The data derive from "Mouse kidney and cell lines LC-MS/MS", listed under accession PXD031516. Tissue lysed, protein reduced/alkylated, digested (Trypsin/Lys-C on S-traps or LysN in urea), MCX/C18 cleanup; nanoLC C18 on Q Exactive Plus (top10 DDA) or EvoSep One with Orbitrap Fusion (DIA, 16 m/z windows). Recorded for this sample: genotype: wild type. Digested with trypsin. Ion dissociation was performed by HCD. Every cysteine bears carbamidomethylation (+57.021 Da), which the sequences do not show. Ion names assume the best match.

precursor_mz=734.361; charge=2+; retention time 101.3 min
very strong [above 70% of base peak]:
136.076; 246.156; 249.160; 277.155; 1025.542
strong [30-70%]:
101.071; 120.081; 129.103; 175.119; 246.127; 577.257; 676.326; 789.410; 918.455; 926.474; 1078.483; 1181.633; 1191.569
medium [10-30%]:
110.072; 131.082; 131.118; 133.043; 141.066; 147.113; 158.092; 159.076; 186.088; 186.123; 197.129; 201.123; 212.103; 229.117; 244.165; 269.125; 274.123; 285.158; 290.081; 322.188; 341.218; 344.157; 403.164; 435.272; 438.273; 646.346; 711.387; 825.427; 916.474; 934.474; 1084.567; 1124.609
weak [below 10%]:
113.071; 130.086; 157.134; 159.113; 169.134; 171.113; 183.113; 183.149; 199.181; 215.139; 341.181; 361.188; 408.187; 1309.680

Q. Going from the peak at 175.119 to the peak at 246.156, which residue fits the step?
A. The spacing of 71.037 matches alanine (A), whose residue mass is 71.037.

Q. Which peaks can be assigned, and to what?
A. C(cam) immonium at 133.043, Y immonium at 136.076, y1-17 at 158.092, y1 at 175.119, int(LC-28) at 246.127, y2 at 246.156, a2 at 249.160, int(LC) at 274.123, b2 at 277.155, int(CE) at 290.081, y3-17 at 344.157, int(LCE) at 403.164, y5 at 577.257, y6 at 676.326, y7 at 789.410, y8 at 918.455, y9 at 1078.483, y10 at 1191.569

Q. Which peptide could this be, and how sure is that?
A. YLLCELVSEDAR (prob. 0.99)

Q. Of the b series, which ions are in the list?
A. b2.